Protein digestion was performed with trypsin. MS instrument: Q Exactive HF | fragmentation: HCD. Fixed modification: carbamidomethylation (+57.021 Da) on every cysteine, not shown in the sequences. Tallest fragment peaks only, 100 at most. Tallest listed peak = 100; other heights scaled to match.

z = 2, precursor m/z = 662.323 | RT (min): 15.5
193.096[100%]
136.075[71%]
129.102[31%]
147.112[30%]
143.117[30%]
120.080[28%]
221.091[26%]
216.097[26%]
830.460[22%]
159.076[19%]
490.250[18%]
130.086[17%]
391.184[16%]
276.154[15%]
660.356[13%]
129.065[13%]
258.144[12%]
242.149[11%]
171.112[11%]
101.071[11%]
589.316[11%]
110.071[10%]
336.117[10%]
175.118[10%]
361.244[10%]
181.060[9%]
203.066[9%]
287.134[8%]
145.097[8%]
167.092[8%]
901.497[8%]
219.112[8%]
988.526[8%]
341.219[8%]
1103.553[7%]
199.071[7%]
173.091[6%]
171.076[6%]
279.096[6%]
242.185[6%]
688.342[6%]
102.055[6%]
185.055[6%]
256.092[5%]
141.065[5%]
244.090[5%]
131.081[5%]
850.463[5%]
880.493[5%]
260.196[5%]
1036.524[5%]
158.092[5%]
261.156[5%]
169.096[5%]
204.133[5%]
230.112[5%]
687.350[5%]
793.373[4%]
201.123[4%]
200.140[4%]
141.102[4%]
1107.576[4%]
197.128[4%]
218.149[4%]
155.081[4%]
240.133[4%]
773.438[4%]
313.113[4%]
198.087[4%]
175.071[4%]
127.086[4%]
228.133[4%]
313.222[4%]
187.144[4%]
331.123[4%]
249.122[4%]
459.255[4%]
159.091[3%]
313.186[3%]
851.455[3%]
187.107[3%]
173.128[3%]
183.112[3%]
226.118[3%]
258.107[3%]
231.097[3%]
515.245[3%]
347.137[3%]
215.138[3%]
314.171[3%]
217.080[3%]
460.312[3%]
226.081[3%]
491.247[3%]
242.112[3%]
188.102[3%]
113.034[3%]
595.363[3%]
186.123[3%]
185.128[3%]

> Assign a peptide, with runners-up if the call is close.
1) GYDSAGLAVVDEK (high)

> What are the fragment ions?
101.071 is internal AG-CO | 102.055 is imm E | 129.065 is internal AG | 129.102 is y1-H2O | 130.086 is y1-NH3 | 131.081 is internal SA-CO | 136.075 is imm Y | 141.065 is internal SA-H2O | 143.117 is internal GL-CO | 147.112 is y1 | 159.076 is internal SA | 171.112 is internal GL | 175.071 is internal DS-CO | 185.055 is internal DS-H2O | 185.128 is internal LA | 193.096 is a2 | 198.087 is internal SAG-H2O | 203.066 is internal DS | 216.097 is internal SAG | 221.091 is b2 | 242.149 is internal AGL | 258.144 is y2-H2O | 276.154 is y2 | 279.096 is internal YD | 313.186 is internal AGLA | 314.171 is internal VVD | 331.123 is internal DSAG | 336.117 is b3 | 341.219 is internal GLAV | 391.184 is y3 | 490.250 is y4 | 589.316 is y5 | 660.356 is y6 | 773.438 is y7 | 830.460 is y8 | 901.497 is y9 | 988.526 is y10 | 1103.553 is y11

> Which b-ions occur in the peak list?
b2 and b3.

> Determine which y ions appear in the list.
y1, y2, y3, y4, y5, y6, y7, y8, y9, y10 and y11.